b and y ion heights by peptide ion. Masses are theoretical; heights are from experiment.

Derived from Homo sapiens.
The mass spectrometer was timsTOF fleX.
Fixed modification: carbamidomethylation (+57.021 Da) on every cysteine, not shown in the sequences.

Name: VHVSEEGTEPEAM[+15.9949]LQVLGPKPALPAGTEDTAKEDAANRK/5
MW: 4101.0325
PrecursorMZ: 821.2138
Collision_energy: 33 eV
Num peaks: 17
484.720 65 b9^2+
552.278 51 b5
552.294 39 y10^2+
559.331 61 y5
633.286 100 b12^2+
674.358 55 y6
681.320 52 b6
738.342 10 b7
753.363 49 y14^2+
803.401 22 y7
837.408 29 y16^2+
839.389 37 b8
968.432 52 b9
977.995 36 y19^2+
1090.569 59 y21^2+
1194.527 22 b11
1265.564 39 b12

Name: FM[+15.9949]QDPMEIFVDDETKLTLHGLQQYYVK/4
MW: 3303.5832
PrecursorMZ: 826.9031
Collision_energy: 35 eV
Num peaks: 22
295.111 41 b2
423.170 45 b3
499.769 55 y8^2+
538.197 11 b4
572.308 49 y4
635.249 39 b5
675.364 100 y11^2+
700.366 27 y5
766.290 41 b6
795.954 51 y13^2+
828.425 34 y6
846.478 51 y14^2+
895.332 64 b7
941.509 59 y7
968.512 61 y16^2+
998.531 28 y8
1008.417 83 b8
1026.026 53 y17^2+
1075.560 66 y18^2+
1149.094 84 y19^2+
1155.485 42 b9
1205.636 77 y20^2+

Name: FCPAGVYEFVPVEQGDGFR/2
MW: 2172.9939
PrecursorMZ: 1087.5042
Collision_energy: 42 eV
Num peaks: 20
379.209 39 y3
476.196 24 b4
533.218 52 b5
551.257 76 y5
632.286 87 b6
679.316 32 y6
795.349 65 b7
808.358 12 y7
907.427 63 y8
924.392 88 b8
1004.480 100 y9
1071.460 55 b9
1103.548 31 y10
1170.529 69 b10
1250.616 27 y11
1366.650 27 b12
1379.659 48 y12
1542.722 24 y13
1623.751 13 b14
1641.791 24 y14

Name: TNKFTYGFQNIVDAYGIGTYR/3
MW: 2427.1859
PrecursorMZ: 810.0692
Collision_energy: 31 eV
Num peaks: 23
415.214 62 y7^2+
439.230 55 y3
480.235 100 b8^2+
491.261 35 b4
544.264 65 b9^2+
592.309 43 b5
601.285 64 b10^2+
609.336 9 y5
657.828 49 b11^2+
666.357 83 y6
671.344 56 y12^2+
707.362 81 b12^2+
755.372 65 b6
764.875 20 b13^2+
800.394 20 b14^2+
812.394 51 b7
829.420 63 y7
837.418 55 y15^2+
881.925 56 b15^2+
900.457 33 y8
910.436 16 b16^2+
1015.484 25 y9
1114.553 43 y10

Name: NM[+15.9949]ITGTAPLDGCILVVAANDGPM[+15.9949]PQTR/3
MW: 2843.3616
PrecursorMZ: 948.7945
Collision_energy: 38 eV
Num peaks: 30
262.086 46 b2
276.167 27 y2
375.170 55 b3
459.211 59 y8^2+
476.217 21 b4
501.278 51 y4
516.232 35 y9^2+
533.239 58 b5
587.269 37 y11^2+
634.286 44 b6
636.804 43 y12^2+
705.324 38 b7
745.366 36 y6
802.376 27 b8
802.388 100 y7
915.460 28 b9
917.415 44 y8
1030.487 27 b10
1031.458 32 y9
1070.530 36 y20^2+
1087.509 16 b11
1102.495 46 y10
1106.048 26 y21^2+
1173.532 32 y11
1235.607 38 y24^2+
1247.539 6 b12
1272.600 14 y12
1360.624 32 b13
1371.669 31 y13
1484.753 22 y14

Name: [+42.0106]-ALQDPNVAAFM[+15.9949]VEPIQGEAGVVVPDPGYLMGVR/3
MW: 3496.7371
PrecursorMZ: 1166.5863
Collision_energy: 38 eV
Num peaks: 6
575.333 58 y5
738.397 26 y6
892.471 74 y8
1104.551 100 y10
1203.619 26 y11
1302.688 67 y12

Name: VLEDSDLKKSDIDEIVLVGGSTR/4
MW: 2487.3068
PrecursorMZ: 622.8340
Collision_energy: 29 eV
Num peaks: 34
342.202 9 b3
363.199 9 y3
420.220 33 y4
457.229 12 b4
477.242 94 y5
544.261 7 b5
558.301 9 b10^2+
576.310 100 y6
615.814 9 b11^2+
659.288 9 b6
672.356 20 b12^2+
689.394 51 y7
729.870 20 b13^2+
730.883 8 y14^2+
772.372 19 b7
788.462 26 y8
794.391 42 b14^2+
794.931 9 y15^2+
850.933 49 b15^2+
858.978 13 y16^2+
900.467 90 b8
901.547 5 y9
915.520 6 y17^2+
957.009 30 b17^2+
1006.544 9 b18^2+
1028.562 13 b9
1030.589 7 y10
1063.565 7 b20^2+
1115.594 3 b10
1157.605 3 b22^2+
1230.621 7 b11
1343.705 2 b12
1458.732 1 b13
1587.775 5 b14

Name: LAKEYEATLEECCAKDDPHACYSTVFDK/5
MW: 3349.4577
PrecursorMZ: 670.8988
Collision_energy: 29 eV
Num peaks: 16
403.208 100 b7^2+
430.213 54 y7^2+
442.266 40 b4
508.277 37 y4
545.747 49 y9^2+
574.795 36 b10^2+
605.329 40 b5
614.277 66 y10^2+
662.803 94 y11^2+
734.372 55 b6
805.409 63 b7
906.457 25 b8
957.411 39 y16^2+
1013.940 35 b17^2+
1019.541 29 b9
1090.487 42 y9

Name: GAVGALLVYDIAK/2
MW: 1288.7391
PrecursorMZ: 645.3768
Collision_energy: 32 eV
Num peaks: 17
285.156 23 b4
331.234 4 y3
356.193 24 b5
446.261 26 y4
469.277 49 b6
582.361 49 b7
609.324 83 y5
681.429 24 b8
708.393 93 y6
821.477 78 y7
844.493 17 b9
934.561 100 y8
959.520 23 b10
1005.598 45 y9
1062.619 49 y10
1143.641 18 b12
1161.688 24 y11

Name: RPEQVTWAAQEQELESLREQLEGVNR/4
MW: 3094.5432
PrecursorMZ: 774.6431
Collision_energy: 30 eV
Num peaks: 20
520.270 83 b9^2+
574.294 38 y5
584.299 35 b10^2+
610.331 66 b5
648.820 100 b11^2+
711.378 44 b6
715.373 70 y12^2+
771.915 98 y13^2+
777.371 70 b13^2+
833.913 63 b14^2+
836.437 83 y14^2+
897.458 64 b7
898.434 24 b15^2+
900.466 86 y15^2+
1029.016 68 y17^2+
1039.532 32 b9
1064.535 45 y18^2+
1100.054 62 y19^2+
1193.093 57 y20^2+
1205.093 53 b20^2+

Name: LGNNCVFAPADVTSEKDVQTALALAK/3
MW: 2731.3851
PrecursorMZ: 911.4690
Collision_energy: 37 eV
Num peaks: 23
399.199 20 b4
402.271 5 y4
559.229 30 b5
586.392 11 y6
658.298 22 b6
687.385 25 y13^2+
687.440 18 y7
737.909 34 y14^2+
787.443 18 y15^2+
805.366 16 b7
852.406 13 b16^2+
876.403 26 b8
880.475 44 y17^2+
914.567 11 y9
929.002 31 y18^2+
964.520 65 y19^2+
1029.594 32 y10
1038.055 100 y20^2+
1087.589 31 y21^2+
1167.604 11 y22^2+
1224.626 12 y23^2+
1281.647 15 y24^2+
1293.647 18 b25^2+

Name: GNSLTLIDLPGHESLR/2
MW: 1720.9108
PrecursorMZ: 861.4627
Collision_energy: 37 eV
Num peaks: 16
375.235 62 y3
473.235 16 b5
504.278 54 y4
586.320 100 b6
698.358 69 y6
699.404 65 b7
795.411 98 y7
814.430 31 b8
908.495 86 y8
927.515 62 b9
1023.522 29 y9
1081.589 62 b11
1136.606 14 y10
1249.690 86 y11
1350.738 14 y12
1463.822 56 y13

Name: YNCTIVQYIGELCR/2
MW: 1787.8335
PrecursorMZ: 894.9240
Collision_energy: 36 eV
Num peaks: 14
438.144 68 b3
448.234 64 y3
539.192 14 b4
634.298 89 y5
652.276 56 b5
747.382 94 y6
751.344 33 b6
879.403 52 b7
910.445 52 y7
1038.504 55 y8
1042.466 45 b8
1137.572 100 y9
1250.656 64 y10
1341.614 44 b11

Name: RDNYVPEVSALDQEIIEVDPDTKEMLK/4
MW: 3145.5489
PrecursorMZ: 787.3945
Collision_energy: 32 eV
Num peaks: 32
260.197 42 y2
386.178 29 b3
391.237 24 y3
481.255 56 y8^2+
530.757 55 b9^2+
538.768 61 y9^2+
549.242 95 b4
588.302 51 y10^2+
622.817 38 b11^2+
648.310 100 b5
709.366 43 y12^2+
749.423 6 y6
765.908 37 y13^2+
830.429 63 y14^2+
865.423 59 b15^2+
874.405 69 b7
894.458 34 y15^2+
951.972 82 y16^2+
961.502 21 y8
973.474 27 b8
1008.514 47 y17^2+
1044.032 25 y18^2+
1060.506 12 b9
1076.529 28 y9
1087.548 33 y19^2+
1131.543 25 b10
1137.083 44 y20^2+
1201.604 22 y21^2+
1250.098 29 b22^2+
1250.130 72 y22^2+
1304.640 17 y11
1417.724 6 y12